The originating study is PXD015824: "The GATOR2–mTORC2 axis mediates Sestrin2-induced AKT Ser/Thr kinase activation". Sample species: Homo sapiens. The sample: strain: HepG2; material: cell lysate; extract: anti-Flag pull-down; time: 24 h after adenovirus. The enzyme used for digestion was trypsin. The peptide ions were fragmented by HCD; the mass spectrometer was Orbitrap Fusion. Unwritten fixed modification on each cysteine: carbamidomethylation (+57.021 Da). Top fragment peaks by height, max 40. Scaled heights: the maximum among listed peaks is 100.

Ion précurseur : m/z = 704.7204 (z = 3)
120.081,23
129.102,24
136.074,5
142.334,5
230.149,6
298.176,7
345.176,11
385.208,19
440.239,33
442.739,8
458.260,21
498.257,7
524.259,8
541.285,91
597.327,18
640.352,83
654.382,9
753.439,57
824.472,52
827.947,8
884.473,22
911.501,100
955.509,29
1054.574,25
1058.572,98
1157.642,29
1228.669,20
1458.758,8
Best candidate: TKDLPVTEAVFSALVTGHAR [confident]
Mods: none
Molecular formula: C94H154N26O29
Calculated monoisotopic mass: 2111.1375 Da
Precursor error: +0.9 ppm
Share of listed intensity explained: 94%
Protein: Leucine-rich PPR motif-containing protein, mitochondrial (LRPPRC, P42704)
Precursor neutral mass: 2111.139 Da
Fragment matches: 120.081 [immonium F]; 230.149 [b2]; 298.176 [int(PVT)]; 345.176 [b3]; 440.239 [y4]; 442.739 [b8²⁺]; 458.260 [b4]; 498.257 [int(PVTEA)]; 524.259 [y5-NH3]; 541.285 [y5]; 597.327 [int(PVTEAV)]; 640.352 [y6]; 654.382 [b6]; 753.439 [y7]; 824.472 [y8]; 827.947 [y16²⁺]; 884.473 [b8]; 911.501 [y9]; 955.509 [b9]; 1054.574 [b10]; 1058.572 [y10]; 1157.642 [y11]; 1228.669 [y12]; 1458.758 [y14]